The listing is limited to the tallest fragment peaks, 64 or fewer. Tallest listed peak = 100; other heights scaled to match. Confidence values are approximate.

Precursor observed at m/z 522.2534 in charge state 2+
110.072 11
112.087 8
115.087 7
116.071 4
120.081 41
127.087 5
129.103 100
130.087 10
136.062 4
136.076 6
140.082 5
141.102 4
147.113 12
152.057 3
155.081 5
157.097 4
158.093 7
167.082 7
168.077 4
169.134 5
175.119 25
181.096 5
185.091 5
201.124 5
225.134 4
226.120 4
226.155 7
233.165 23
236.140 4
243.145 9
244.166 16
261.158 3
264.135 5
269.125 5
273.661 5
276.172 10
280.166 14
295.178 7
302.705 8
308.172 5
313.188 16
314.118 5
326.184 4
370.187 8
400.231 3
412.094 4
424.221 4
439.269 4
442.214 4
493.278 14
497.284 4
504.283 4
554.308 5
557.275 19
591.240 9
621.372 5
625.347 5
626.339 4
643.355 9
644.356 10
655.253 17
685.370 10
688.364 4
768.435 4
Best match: IFKPM(ox)S(ph)PK (prob. 99%)
Mods: oxidation on M5 and phosphorylation on S6
Chemical formula: C45H75N10O14PS
Calculated monoisotopic mass: 1042.4923 Da
Bond coverage: 4 of 7
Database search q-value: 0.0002
Taxon: Neurospora crassa
Order taken from the database: I1-F2, P4-S6
Ion assignments:
mz,ion
120.081,immonium F
129.103,y1-H2O
130.087,y1-NH3
147.113,y1
226.155,y2-H2O
233.165,a2
243.145,b2-H2O
244.166,y2
261.158,b2
308.172,b5-H2O(2+)
313.188,y3-H3PO4
412.094,internal PM(ox)S(ph)
557.275,y5-H3PO4
655.253,y5
685.370,y6-H3PO4

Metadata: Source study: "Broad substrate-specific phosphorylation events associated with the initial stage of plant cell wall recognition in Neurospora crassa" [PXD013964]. The origin of the sample is Neurospora crassa. Recorded for this sample: strain: FGSC 2489; genotype: wild type; medium: Vogel's salts, pre-grown on 2% sucrose; treatment: D-galacturonic acid + L-rhamnose; dose: 1 mM each; time: 2 minute; extract: IMAC phosphopeptide enrichment. Protein digestion was performed with trypsin. For these measurements the instrument was Q Exactive.